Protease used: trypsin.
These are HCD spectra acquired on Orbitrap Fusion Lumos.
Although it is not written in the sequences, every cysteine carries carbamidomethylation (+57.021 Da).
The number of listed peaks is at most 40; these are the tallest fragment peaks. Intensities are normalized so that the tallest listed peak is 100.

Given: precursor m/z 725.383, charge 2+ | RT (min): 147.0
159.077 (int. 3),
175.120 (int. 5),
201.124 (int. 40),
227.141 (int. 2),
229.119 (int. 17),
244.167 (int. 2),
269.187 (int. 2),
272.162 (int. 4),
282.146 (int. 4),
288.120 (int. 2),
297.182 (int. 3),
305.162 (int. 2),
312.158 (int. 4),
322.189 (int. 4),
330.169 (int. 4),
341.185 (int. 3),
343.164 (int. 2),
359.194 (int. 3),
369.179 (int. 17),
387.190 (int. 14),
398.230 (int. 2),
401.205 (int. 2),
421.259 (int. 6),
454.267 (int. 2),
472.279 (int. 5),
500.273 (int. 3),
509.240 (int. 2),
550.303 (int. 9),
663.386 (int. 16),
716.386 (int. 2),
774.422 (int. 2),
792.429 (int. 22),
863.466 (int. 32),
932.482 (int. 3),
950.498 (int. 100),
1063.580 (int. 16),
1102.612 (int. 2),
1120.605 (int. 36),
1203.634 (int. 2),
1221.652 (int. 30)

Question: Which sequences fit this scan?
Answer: DITGLSAEIEVFR (99%)

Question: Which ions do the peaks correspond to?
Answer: 159.077 -> internal-TG | 175.120 -> y1 | 201.124 -> a2 | 229.119 -> b2 | 272.162 -> internal-ITG | 288.120 -> internal-SAE | 305.162 -> y2-17 | 312.158 -> b3-18 | 322.189 -> y2 | 330.169 -> b3 | 359.194 -> a4 | 369.179 -> b4-18 | 387.190 -> b4 | 401.205 -> internal-LSAE | 421.259 -> y3 | 472.279 -> a5 | 500.273 -> b5 | 550.303 -> y4 | 663.386 -> y5 | 716.386 -> precursor-18^2 | 774.422 -> y6-18 | 792.429 -> y6 | 863.466 -> y7 | 932.482 -> y8-18 | 950.498 -> y8 | 1063.580 -> y9 | 1120.605 -> y10 | 1203.634 -> y11-18 | 1221.652 -> y11

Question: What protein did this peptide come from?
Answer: Intermediate filament protein ifc-2 (ifc-2, Q21067), residues 124 to 136.

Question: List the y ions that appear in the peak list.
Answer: y1, y2, y3, y4, y5, y6, y7, y8, y9, y10 and y11.

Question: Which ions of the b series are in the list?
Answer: b2, b3, b4 and b5.